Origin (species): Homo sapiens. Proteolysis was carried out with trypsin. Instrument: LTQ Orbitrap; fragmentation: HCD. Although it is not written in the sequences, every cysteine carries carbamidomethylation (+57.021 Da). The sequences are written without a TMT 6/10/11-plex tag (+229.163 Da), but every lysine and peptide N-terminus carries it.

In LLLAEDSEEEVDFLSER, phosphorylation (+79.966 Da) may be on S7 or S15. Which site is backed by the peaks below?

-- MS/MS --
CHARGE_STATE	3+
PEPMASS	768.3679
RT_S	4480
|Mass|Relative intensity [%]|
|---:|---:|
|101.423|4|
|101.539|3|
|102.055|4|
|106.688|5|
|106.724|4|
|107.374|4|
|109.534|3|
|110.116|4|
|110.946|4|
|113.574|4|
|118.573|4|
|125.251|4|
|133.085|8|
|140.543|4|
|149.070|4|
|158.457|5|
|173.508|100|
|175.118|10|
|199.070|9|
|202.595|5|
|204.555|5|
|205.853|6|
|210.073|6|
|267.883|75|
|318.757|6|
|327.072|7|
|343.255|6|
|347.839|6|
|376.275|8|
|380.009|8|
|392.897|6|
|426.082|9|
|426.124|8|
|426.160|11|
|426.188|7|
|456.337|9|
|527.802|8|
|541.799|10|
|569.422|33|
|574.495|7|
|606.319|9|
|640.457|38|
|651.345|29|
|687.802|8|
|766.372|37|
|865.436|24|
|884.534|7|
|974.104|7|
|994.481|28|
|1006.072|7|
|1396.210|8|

Modification site S7, peptide LLLAEDS(+79.97)EEEVDFLSER. ion(s): y5 at 651.345, y6 at 766.372 and y8 at 994.481 | fits: S7 | does not fit: S15.

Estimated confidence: almost certain
Marked peaks: b4 640.457, y6 766.372, b3 569.422, y5 651.345, y8 994.481, y7 865.436, y1 175.118, b2 456.337, b6 884.534, b1 343.255, imm E 102.055